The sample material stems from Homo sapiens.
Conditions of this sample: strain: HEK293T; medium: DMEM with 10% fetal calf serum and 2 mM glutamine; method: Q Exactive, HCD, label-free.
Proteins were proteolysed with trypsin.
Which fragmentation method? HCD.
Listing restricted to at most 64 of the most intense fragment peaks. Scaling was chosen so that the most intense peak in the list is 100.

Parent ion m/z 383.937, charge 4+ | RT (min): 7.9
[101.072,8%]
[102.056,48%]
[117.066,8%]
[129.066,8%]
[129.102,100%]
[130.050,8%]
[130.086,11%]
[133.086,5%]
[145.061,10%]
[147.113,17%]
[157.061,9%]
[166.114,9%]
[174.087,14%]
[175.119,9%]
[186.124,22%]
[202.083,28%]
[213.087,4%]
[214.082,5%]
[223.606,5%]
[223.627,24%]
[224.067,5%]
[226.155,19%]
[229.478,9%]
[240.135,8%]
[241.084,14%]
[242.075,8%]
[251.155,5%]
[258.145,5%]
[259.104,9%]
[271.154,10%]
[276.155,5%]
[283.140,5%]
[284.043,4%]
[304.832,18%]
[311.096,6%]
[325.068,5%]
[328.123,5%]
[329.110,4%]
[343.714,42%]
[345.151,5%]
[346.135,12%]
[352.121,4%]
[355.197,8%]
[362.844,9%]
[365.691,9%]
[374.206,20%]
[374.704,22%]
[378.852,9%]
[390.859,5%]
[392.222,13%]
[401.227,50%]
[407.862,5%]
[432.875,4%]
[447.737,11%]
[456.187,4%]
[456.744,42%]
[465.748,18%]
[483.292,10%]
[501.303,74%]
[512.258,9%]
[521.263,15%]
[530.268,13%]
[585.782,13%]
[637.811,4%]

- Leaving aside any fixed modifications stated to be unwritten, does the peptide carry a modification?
  None.

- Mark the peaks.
  147.113 is y1 | 276.155 is y2 | 501.303 is y4 | 251.155 is y4++ | 343.714 is y6++ | 229.478 is y6+++ | 401.227 is y7++ | 465.748 is y8++ | 530.268 is y9++ | 637.811 is y11++ | 202.083 is b2 | 259.104 is b3 | 346.135 is b4 | 129.102 is y1-H2O | 130.086 is y1-NH3 | 258.145 is y2-H2O | 483.292 is y4-H2O | 392.222 is y7-H2O++ | 456.744 is y8-H2O++ | 521.263 is y9-H2O++ | 585.782 is y10-NH3++ | 242.075 is b3-NH3 | 328.123 is b4-H2O | 329.110 is b4-NH3 | 456.187 is b5-H2O | 174.087 is a2 | 117.066 is int(SG-CO) | 145.061 is int(SG) | 186.124 is int(GK) | 226.155 is int(KP) | 355.197 is int(PKE) | 101.072 is imm Q | 102.056 is imm E

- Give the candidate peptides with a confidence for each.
  NSGSQEEDGKPKEK
Conf.: 0.99
Could also be: none

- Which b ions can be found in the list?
  b2, b3 and b4.

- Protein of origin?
  Zinc finger CCCH domain-containing protein 8 (ZC3H8, Q8N5P1), residues 162 to 175.

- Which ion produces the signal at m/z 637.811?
  It is y11++ at m/z 637.811: the last 11 residues (SQEEDGKPKEK), charge 2+.

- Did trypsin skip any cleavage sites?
  The peptide has 1, after K12.